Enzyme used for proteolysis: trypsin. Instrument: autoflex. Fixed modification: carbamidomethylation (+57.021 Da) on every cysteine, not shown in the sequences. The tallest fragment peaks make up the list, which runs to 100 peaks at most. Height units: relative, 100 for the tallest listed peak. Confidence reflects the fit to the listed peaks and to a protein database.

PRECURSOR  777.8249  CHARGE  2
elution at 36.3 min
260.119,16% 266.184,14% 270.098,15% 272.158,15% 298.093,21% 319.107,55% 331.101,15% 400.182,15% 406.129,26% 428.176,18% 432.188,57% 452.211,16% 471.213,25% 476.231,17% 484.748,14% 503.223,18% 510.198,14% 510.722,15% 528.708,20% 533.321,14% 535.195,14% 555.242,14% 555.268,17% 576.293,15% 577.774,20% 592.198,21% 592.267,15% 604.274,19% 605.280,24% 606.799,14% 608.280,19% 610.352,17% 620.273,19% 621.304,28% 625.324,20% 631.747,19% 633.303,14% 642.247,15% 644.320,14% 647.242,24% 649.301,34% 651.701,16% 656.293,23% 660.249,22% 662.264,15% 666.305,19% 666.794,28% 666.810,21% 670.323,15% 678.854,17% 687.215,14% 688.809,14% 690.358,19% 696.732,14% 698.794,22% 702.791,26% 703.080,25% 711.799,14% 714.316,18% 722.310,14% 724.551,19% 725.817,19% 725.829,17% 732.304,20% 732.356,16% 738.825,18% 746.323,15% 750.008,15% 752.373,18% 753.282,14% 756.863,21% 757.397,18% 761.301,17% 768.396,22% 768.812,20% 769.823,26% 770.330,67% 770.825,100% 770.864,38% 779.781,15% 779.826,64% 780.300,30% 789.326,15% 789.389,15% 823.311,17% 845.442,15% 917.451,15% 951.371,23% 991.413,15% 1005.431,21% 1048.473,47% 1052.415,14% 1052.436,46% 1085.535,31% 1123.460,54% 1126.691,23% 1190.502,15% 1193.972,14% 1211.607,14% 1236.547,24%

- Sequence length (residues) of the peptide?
  A total of 13 residues.

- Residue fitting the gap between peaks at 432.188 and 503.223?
  Subtraction gives 71.035, which matches the residue mass of alanine (A) (71.037).

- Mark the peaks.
  432.188 (b4), 319.107 (b3), 1123.460 (y9), 1052.436 (y8), 702.791 (b12-H2O 2+), 1236.547 (y10), 951.371 (y7), 660.249 (y5), 592.198 (int YMHC), 768.812 (precursor-H2O 2+), 604.274 (b6), 503.223 (b5), 714.316 (b7-H2O), 823.311 (y6), 272.158 (int SAL), 662.264 (b11 2+), 688.809 (y12-H2O 2+), 711.799 (b12 2+)

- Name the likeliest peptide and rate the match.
  1. CSALATQYMHCVN (confident, 99%)

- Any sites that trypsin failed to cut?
  There are none.